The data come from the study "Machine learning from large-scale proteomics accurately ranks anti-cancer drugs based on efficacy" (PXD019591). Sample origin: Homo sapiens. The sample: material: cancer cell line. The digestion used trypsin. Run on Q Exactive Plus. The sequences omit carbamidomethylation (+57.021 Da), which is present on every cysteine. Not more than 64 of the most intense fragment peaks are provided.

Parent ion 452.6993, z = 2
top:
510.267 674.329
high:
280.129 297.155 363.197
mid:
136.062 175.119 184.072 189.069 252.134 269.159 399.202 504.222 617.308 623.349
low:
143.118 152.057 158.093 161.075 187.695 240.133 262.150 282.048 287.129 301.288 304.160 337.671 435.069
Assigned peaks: 175.119 y1 +R, 262.150 y2 +S, 363.197 y3 +T, 510.267 y4 +F, 623.349 y5 +L, 282.048 b2 +S(ph)N, 158.093 y1-NH3, 184.072 b2-H3PO4, 297.155 b3-H3PO4
Suggested sequence: S(ph)NLFTSR [50%]; else S(ph)NIFTSR [50%]